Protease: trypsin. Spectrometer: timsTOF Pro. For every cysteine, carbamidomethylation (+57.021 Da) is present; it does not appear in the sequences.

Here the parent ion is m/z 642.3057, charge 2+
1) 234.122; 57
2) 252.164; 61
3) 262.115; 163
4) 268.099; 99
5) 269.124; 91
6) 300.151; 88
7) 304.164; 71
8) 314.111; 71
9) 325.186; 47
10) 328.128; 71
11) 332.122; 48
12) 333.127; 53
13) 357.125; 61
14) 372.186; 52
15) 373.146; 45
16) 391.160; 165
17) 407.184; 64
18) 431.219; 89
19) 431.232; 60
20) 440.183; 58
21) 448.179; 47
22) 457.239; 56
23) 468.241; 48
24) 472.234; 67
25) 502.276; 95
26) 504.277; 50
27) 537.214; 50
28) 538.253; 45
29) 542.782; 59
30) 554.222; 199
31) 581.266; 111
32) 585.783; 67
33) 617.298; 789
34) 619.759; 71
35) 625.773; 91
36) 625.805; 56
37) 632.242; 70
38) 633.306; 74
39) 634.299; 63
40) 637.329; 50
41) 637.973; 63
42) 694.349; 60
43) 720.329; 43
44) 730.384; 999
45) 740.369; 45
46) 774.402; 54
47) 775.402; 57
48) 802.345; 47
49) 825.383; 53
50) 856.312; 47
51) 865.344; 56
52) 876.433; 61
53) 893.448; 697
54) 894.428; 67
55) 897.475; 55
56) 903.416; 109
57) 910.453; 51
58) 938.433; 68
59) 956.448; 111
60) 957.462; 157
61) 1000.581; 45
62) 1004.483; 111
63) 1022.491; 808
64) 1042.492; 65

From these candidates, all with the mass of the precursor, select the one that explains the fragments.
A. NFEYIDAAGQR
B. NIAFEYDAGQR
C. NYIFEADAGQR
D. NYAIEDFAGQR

A, that is, NFEYIDAAGQR.

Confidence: 99%
Fragment assignments:
| m/z | ion |
|---|---|
| 730.384 | y7 |
| 1022.491 | y9 |
| 617.298 | y6 |
| 893.448 | y8 |
| 554.222 | b4 |
| 391.160 | b3 |
| 262.115 | b2 |
| 1004.483 | y9-H2O |
| 502.276 | y5 |
| 300.151 | y6-H2O 2+ |
| 633.306 | precursor-H2O 2+ |
| 876.433 | y8-NH3 |
| 431.232 | y4 |
| 440.183 | int(FEY) |
| 234.122 | a2 |
| 373.146 | b3-H2O |